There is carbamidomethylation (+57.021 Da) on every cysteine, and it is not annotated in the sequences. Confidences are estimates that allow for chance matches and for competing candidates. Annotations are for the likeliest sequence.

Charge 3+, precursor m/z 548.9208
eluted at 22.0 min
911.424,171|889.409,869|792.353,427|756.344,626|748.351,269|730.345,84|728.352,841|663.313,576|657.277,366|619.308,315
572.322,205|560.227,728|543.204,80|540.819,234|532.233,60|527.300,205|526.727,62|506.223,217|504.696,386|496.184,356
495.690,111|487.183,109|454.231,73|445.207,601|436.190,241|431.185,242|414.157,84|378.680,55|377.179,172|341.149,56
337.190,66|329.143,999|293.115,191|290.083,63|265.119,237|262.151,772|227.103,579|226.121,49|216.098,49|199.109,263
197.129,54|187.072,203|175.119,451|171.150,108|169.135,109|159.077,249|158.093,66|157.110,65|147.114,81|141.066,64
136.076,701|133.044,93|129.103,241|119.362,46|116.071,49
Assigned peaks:
y1 +K 147.114
y3 +CE 436.190
y6 +GGI 663.313
y7 +E 792.353
y8 +P 889.409
y8²⁺ 445.207
b3 +CRN 431.185
b3²⁺ 216.098
b4 +E 560.227
b5 +P 657.277
b5²⁺ 329.143
b6 +V 756.344
b6²⁺ 378.680
y1-H2O 129.103
y4-NH3 532.233
b3-NH3 414.157
b4-NH3 543.204
a1 133.044
a6 728.352
internal EG-CO 159.077
internal PV-CO 169.135
internal EG 187.072
internal PV 197.129
internal EP-CO 199.109
internal EP 227.103
internal CE 290.083
internal NEP 341.149
internal PEGGI 454.231
Proposed peptides:
* CRNEPVPEGGICEK (very high)
Mods: only the fixed ones
Chemical formula: C66H109N21O24S2
Monoisotopic mass: 1643.7396 Da
Intensity explained: 61%
Cleavages seen: 8 of 13
Protein's organism: Paracoccus denitrificans
Order not shown by the fragments: C1-N3, G9-I11, C12-E13

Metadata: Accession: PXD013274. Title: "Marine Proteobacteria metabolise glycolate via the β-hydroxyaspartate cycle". Origin (species): Paracoccus denitrificans PD1222. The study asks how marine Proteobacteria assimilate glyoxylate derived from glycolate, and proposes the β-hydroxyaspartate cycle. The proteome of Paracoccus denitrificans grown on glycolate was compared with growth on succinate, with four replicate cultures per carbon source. Mid-exponential cells in minimal medium with succinate or glycolate; SDS lysis with heat and sonication, TCEP reduction, iodoacetamide alkylation, SP3 cleanup, trypsin digestion, C18 desalting; LC-MS/MS on Q Exactive. Recorded for this sample: strain: PD1222; material: cells; time: mid-exponential phase; extract: SDS lysate, tryptic peptides (SP3). Digestion was done with trypsin. Note that the instrument was Q Exactive.